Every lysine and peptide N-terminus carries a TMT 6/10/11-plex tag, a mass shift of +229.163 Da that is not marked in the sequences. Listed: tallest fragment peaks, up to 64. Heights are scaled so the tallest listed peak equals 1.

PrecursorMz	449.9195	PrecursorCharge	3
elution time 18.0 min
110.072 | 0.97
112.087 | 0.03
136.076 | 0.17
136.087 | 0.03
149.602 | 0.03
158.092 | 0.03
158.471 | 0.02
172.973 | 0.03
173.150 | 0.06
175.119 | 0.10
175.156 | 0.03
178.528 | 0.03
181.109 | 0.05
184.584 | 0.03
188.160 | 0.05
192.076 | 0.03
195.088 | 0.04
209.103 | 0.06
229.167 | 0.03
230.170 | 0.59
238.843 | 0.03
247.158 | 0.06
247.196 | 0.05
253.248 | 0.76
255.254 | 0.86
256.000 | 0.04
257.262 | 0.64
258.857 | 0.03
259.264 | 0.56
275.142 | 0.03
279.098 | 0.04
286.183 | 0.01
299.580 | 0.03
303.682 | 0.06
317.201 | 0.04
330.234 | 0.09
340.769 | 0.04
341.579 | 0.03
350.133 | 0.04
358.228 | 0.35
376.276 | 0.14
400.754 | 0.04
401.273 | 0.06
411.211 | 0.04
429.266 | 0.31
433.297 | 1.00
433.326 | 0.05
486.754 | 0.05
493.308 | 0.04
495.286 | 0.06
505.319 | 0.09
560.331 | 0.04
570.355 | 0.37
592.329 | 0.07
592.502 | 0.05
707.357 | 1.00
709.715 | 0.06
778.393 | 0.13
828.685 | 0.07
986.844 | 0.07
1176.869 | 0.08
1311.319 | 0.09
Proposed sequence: QAYDAHGK
Probability: 99%
Calculated mass: 1346.7348 Da
Mass error: +1.4 ppm
Explained intensity: 55%
From protein: Chaperone protein dnaJ 10 (KIW84_046516, A0A9D5AVN3)
Taxon: Pisum sativum
Measured neutral mass: 1346.737 Da
Stretches of unproven order: none
What each peak is: {"b4": 707.357, "y2": 433.297, "Imm-H": 110.072, "whole tag": 230.170, "y3": 570.355, "b1": 358.228, "b2": 429.266, "Imm-Y": 136.076, "y1": 376.276, "b5": 778.393, "a1": 330.234, "b3": 592.329, "internal AH": 209.103, "a2": 401.273, "internal AH-CO": 181.109, "y7-H2O²⁺": 486.754, "internal HG": 195.088, "internal YD": 279.098, "internal AYD": 350.133}

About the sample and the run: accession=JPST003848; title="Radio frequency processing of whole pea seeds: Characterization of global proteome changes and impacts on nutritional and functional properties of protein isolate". The sample was sourced from Lathyrus oleraceus subsp. oleraceus. The protease used was trypsin. These spectra were measured on Q Exactive.